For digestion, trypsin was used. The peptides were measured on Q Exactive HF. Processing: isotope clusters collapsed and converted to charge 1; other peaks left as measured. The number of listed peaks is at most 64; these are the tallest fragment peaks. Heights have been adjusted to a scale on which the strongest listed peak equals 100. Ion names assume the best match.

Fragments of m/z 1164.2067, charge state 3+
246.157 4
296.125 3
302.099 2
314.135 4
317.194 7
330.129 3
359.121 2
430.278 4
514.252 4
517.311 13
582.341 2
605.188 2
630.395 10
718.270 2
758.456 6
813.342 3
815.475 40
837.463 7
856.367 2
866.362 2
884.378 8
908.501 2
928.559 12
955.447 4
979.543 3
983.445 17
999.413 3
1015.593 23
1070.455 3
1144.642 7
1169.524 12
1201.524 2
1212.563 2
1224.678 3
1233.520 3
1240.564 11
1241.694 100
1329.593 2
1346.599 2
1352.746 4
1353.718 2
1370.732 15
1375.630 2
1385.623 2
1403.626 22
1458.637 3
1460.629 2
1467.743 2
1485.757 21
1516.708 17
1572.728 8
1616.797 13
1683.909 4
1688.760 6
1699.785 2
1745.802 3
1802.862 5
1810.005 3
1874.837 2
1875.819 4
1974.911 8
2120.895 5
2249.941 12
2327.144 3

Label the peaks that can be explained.
- 1241.694: y12
- 815.475: y8
- 1015.593: y10
- 1403.626: b13
- 1485.757: y14
- 983.445: b10
- 1516.708: b14
- 1370.732: y13
- 1616.797: y15
- 517.311: y5
- 1169.524: b11
- 2249.941: b21
- 928.559: y9
- 1240.564: b12
- 630.395: y6
- 884.378: b9
- 1974.911: y19
- 317.194: y3
- 1144.642: y11
- 1688.760: b16
- 758.456: y7
- 1802.862: y17
- 2120.895: b20
- 246.157: y2
- 430.278: y4
- 955.447: a10
- 314.135: internal PES
- 1745.802: precursor++
- 296.125: internal PES-H2O
- 1375.630: a13
- 866.362: b9-H2O
- 359.121: internal GDGE
- 1874.837: b18
- 1385.623: b13-H2O
- 1212.563: a12
- 302.099: internal DGE
- 1467.743: y14-H2O

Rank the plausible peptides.
GIADTSDSHVWAYLGDGEMDEPESLGQLSLAAR
Confidence in the match: confident

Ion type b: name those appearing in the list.
b9, b10, b11, b12, b13, b14, b16, b18, b20 and b21.

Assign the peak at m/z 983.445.
m/z 983.445 = b10; the first 10 residues (GIADTSDSHV), charge 1+.

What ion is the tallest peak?
The ion observed at m/z 1241.694 is y12. It represents the last 12 residues (PESLGQLSLAAR), charge 1+.